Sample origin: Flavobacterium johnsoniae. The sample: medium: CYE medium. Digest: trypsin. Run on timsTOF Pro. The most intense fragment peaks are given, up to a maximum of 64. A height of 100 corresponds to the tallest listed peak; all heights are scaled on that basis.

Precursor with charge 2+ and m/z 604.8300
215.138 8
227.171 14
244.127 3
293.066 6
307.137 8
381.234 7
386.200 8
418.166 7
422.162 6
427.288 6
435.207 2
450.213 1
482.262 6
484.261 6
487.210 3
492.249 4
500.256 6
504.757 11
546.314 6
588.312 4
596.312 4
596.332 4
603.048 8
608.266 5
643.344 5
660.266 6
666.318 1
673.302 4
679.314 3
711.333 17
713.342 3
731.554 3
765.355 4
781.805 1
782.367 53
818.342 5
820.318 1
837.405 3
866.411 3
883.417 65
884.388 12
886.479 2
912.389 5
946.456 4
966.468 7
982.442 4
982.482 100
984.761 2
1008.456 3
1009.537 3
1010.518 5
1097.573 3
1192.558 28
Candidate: IIVTANFSSEK
Est. probability: 50%
Close rivals: LIVTANFSSEK, probability 50%
Neutral mass: 1207.645 Da
Assigned peaks for the first candidate: b2 at 227.171; int(VTAN) at 386.200; b4 at 427.288; y4 at 450.213; precursor-NH3^2 at 596.312; y6 at 711.333; y7-NH3 at 765.355; y7 at 782.367; y8 at 883.417; y9 at 982.482